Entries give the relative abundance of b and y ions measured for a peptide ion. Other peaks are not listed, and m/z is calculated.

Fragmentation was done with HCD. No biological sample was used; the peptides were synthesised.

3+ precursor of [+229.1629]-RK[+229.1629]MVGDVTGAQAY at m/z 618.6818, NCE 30
182.081/61 y1
253.118/28 y2
381.177/3 y3
487.323/1 b4++
573.347/41 b6++
622.881/8 b7++
673.405/12 b8++
701.916/46 b9++
737.434/98 b10++
801.464/100 b11++
836.982/28 b12++

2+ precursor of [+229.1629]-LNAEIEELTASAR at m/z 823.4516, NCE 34
175.119/68 y1
246.156/13 y2
333.188/10 y3
343.254/100 b1
404.225/16 y4
457.297/60 b2
505.273/15 y5
528.334/30 b3
618.357/47 y6
657.377/85 b4
747.400/42 y7
770.461/48 b5
876.442/26 y8
899.504/50 b6
989.526/37 y9
1028.546/63 b7
1118.569/26 y10
1141.630/24 b8
1189.606/29 y11
1242.678/11 b9
1303.649/64 y12
1313.715/5 b10
1400.747/4 b11

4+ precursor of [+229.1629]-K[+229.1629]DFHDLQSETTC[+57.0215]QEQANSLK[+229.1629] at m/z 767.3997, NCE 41
329.532/2 b4+++
351.731/14 b2++
367.875/13 b5+++
376.276/62 y1
405.569/4 b6+++
425.265/5 b3++
448.255/8 b7+++
477.266/4 b8+++
489.360/25 y2
493.795/12 b4++
520.280/6 b9+++
551.308/100 b5++
553.963/2 b10+++
576.392/25 y3
587.428/3 b1
607.850/38 b6++
671.880/52 b7++
690.435/33 y4
702.455/16 b2
715.396/14 b8++
761.472/22 y5
779.917/27 b9++
830.441/9 b10++
849.523/3 b3
880.965/4 b11++
889.530/8 y6
986.582/3 b4
1018.573/4 y7
1025.009/2 b13++
1101.609/9 b5
1214.693/3 b6
1342.752/2 b7

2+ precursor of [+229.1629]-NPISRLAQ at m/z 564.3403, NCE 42
147.076/25 y1
218.114/14 y2
344.213/100 b1
399.245/32 b5++
441.266/11 b2
455.787/10 b6++
491.306/5 b7++
554.350/35 b3
574.331/11 y5
641.382/8 b4
687.415/6 y6
784.468/73 y7

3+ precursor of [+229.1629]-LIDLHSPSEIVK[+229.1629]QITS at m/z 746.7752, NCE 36
207.098/4 y2
343.254/8 b1
411.258/50 b5++
454.774/49 b6++
456.338/7 b2
503.300/8 b7++
546.816/8 b8++
571.365/100 b3
611.337/23 b9++
665.893/6 y10++
667.880/14 b10++
684.449/92 b4
717.414/5 b11++
805.498/31 y5
821.508/28 b5
896.043/3 b12++
904.567/22 y6
908.540/23 b6
1017.651/10 y7
1146.693/6 y8
1233.725/4 y9
1330.778/16 y10
1417.810/4 y11

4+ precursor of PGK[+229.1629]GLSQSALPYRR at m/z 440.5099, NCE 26
175.119/10 y1
256.673/20 b3++
285.184/10 b4++
341.726/20 b5++
431.748/20 y7++
495.778/20 y8++
535.653/40 y12+++
539.294/100 y9++
554.660/90 y13+++
624.346/20 y11++

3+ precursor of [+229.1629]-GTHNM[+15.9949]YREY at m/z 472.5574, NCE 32
182.081/15 y1
263.153/82 b3++
287.192/12 b1
320.174/100 b4++
388.239/98 b2
393.692/16 b5++
467.225/54 y3
525.298/93 b3
553.274/4 b7++
630.288/93 y4
639.341/13 b4
777.324/31 y5
891.367/29 y6